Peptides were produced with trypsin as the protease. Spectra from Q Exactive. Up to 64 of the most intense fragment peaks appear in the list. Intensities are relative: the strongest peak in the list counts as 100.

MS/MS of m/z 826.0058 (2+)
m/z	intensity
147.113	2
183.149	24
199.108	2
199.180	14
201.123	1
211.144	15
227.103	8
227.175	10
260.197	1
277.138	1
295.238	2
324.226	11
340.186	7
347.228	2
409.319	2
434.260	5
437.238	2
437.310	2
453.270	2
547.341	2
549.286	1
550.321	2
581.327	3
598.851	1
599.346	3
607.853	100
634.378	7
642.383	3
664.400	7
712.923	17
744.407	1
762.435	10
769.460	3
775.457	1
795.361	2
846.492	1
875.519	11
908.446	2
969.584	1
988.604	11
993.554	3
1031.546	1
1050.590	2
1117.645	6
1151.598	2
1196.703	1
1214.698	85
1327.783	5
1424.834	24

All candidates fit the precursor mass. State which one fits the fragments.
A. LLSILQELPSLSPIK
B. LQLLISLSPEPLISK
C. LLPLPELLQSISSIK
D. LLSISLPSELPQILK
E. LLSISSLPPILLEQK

Option: C; peptide: LLPLPELLQSISSIK.

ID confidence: high
What each peak is: y1 (147.113) | LP-CO internal (183.149) | PE-CO internal (199.108) | a2 (199.180) | SI internal (201.123) | LP internal (211.144) | PE internal (227.103) | b2 (227.175) | y2 (260.197) | b3 (324.226) | LPE internal (340.186) | y3 (347.228) | a4 (409.319) | y4 (434.260) | PLPE internal (437.238) | b4 (437.310) | LPEL internal (453.270) | y5 (547.341) | y10-H2O^2 (550.321) | PELLQ internal (581.327) | y11-H2O^2 (598.851) | y11-NH3^2 (599.346) | y11^2 (607.853) | y6 (634.378) | y12^2 (664.400) | y13^2 (712.923) | y7 (762.435) | y14^2 (769.460) | y8 (875.519) | y9 (988.604) | y10 (1117.645) | y11 (1214.698) | y12 (1327.783) | y13 (1424.834)